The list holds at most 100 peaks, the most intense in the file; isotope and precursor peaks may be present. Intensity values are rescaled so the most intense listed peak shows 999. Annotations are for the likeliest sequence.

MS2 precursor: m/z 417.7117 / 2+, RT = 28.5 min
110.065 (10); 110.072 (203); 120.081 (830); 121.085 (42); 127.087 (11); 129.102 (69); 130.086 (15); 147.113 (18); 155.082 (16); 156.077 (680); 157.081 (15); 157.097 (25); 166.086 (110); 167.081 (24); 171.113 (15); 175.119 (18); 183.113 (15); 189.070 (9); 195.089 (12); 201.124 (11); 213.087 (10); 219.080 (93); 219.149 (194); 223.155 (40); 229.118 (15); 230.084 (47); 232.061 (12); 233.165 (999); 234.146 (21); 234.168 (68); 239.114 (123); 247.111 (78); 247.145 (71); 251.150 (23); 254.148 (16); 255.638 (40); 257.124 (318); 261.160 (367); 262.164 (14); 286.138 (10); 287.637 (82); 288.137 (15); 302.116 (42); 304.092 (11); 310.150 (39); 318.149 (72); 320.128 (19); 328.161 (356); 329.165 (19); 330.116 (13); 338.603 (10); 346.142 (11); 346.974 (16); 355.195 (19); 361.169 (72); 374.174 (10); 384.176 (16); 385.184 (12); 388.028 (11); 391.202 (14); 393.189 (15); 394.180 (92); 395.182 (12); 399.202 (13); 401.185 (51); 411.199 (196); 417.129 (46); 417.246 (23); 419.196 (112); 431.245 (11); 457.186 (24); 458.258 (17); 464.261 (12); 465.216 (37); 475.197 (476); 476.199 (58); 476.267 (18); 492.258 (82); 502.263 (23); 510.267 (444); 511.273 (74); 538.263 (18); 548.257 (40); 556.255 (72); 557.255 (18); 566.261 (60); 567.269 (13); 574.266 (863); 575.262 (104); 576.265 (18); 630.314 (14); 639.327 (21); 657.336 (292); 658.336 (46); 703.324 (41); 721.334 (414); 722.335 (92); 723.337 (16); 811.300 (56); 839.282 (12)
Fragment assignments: 156.077 [y1 +H]; 257.124 [y2 +T]; 328.161 [y3 +A]; 475.197 [y4 +M[Oxidation]]; 574.266 [y5 +V]; 287.637 [y5²⁺]; 721.334 [y6 +F]; 361.169 [y6²⁺]; 261.160 [b2 +IF]; 239.114 [y2-H2O]; 310.150 [y3-H2O]; 411.199 [y4-CH4SO]; 457.186 [y4-H2O]; 510.267 [y5-CH4SO]; 556.255 [y5-H2O]; 255.638 [y5-CH4SO²⁺]; 657.336 [y6-CH4SO]; 703.324 [y6-H2O]; 233.165 [a2]; 219.080 [int(M[Oxidation]A)]; 219.149 [int(FV-CO)]; 247.111 [int(VM[Oxidation])]; 247.145 [int(FV)]; 302.116 [int(M[Oxidation]AT-H2O)]; 318.149 [int(VM[Oxidation]A)]; 320.128 [int(M[Oxidation]AT)]; 394.180 [int(FVM[Oxidation])]; 419.196 [int(VM[Oxidation]AT)]; 465.216 [int(FVM[Oxidation]A)]; 110.072 [imm H]; 120.081 [imm F]; 121.085 [imm F 13C]; 157.081 [y1 13C]; 234.168 [a2 13C]; 262.164 [b2 13C]; 288.137 [y5²⁺ 13C]; 329.165 [y3 13C]; 395.182 [int(FVM[Oxidation]) 13C]; 476.199 [y4 13C]; 511.273 [y5-CH4SO 13C]; 557.255 [y5-H2O 13C]; 658.336 [y6-CH4SO 13C]; 722.335 [y6 13C]; 723.337 [y6 13C2]
Top hit: IFVM[Oxidation]ATH - almost certain, 99%
Molecular formula: C38H59N9O10S
Theoretical neutral mass: 833.4106 Da
Error: -2.1 ppm
Intensity explained: 86%
Backbone bonds with an ion: 6 of 6
Protein: Phosphoribosyl pyrophosphate synthase-associated protein 2 (PRPSAP2, O60256)
Position in protein: 293-299

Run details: Organism: Homo sapiens. Fragment ions were generated by HCD.